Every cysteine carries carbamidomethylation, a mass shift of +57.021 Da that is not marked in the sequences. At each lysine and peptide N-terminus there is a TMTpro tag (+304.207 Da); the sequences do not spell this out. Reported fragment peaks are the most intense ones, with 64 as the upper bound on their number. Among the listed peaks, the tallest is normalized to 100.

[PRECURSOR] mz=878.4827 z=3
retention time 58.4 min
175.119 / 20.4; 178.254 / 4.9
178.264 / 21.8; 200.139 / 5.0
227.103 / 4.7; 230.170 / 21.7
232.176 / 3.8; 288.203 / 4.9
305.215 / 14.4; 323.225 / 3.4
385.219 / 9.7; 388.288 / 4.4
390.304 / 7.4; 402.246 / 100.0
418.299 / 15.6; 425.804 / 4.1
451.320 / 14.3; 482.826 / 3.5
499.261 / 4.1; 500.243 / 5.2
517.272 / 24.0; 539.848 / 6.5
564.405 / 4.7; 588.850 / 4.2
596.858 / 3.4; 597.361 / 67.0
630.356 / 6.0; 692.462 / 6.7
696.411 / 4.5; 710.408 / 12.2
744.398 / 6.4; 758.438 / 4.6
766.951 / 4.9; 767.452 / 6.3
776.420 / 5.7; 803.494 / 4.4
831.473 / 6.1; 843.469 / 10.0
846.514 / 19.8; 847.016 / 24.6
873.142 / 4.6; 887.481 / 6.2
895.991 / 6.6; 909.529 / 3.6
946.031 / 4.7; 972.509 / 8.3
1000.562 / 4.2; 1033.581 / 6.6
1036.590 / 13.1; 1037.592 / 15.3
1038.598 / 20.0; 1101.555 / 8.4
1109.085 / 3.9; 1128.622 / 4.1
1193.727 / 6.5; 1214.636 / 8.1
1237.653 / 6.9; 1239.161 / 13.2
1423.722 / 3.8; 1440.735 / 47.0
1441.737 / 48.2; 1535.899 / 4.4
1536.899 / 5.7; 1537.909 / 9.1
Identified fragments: 402.246 y3; 597.361 b5^2; 1441.737 y12 M+1; 1440.735 y12; 517.272 y4; 175.119 y1; 418.299 b1; 305.215 intact tag; 710.408 b7^2; 843.469 y7; 385.219 y3-17; 1101.555 y9; 972.509 y8; 1214.636 y10; 390.304 a1; 895.991 b10^2; 539.848 b4^2; 744.398 y6; 767.452 b8^2 M+1; 887.481 b10-17^2; 831.473 b9^2; 630.356 y5; 776.420 KNND internal; 500.243 y4-17; 288.203 y2; 766.951 b8^2; 227.103 PE internal; 758.438 b8-17^2; 588.850 b5-17^2; 425.804 b2^2; 499.261 y4-18; 482.826 b3^2
Sequence: IKNNDPELEEVNLN[Deamidated]NIR
Est. probability: 99%
PTMs: deamidation on N14
Elemental formula: C101[13C]14H191N27[15N]4O38
Error: -2.1 ppm
Share of listed intensity explained: 64%
Cleavages seen: 15 of 16
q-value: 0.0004
Source protein: Tropomodulin-1 (Tmod1, P49813)
Location: 190-206
Measured neutral mass: 2632.426 Da
Stretches of unproven order: P6-E7

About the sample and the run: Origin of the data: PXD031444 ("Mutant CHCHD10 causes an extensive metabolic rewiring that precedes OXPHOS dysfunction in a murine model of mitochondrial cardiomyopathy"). The sample was sourced from Mus musculus. Conditions of this sample: material: heart. The sample was digested using trypsin. Precursors were fragmented using HCD; instrument: Orbitrap Fusion Lumos.